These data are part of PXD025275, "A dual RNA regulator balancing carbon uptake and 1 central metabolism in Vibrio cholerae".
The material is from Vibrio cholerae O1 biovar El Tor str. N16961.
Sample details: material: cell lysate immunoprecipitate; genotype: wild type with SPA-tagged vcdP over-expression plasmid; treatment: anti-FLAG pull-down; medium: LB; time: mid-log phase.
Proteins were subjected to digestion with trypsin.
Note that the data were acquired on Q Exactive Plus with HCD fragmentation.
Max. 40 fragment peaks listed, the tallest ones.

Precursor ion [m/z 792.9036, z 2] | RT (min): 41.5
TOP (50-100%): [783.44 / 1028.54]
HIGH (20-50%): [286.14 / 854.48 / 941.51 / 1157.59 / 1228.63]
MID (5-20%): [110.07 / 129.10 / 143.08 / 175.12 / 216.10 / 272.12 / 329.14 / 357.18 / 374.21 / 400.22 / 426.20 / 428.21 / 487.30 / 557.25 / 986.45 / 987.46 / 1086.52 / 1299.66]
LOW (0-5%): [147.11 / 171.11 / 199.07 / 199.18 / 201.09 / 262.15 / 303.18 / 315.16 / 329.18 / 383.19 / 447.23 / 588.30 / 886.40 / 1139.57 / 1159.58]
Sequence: ADVAAESSAPAQLAQR
Estimated confidence: almost certain, 99%
Close rivals: -
Error: +1.4 ppm | Intensity explained: 80% | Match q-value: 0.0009 | Protein: Chromosomal replication initiator protein DnaA (dnaA, Q9KVX6) | Neutral mass: 1583.793 Da | Specificity: one end was not made by the enzyme | Residues the ladder does not order: A1-V3, P10-Q12
Fragment assignments:
| m/z | ion |
|---|---|
| 143.08 | internal AA |
| 171.11 | internal VA |
| 175.12 | y1 |
| 201.09 | internal AE |
| 272.12 | internal AAE |
| 286.14 | b3 |
| 303.18 | y2 |
| 329.18 | a4 |
| 357.18 | b4 |
| 374.21 | y3 |
| 400.22 | a5 |
| 428.21 | b5 |
| 487.30 | y4 |
| 557.25 | b6 |
| 783.44 | y7 |
| 854.48 | y8 |
| 941.51 | y9 |
| 1028.54 | y10 |
| 1139.57 | y11-H2O |
| 1157.59 | y11 |
| 1228.63 | y12 |
| 1299.66 | y13 |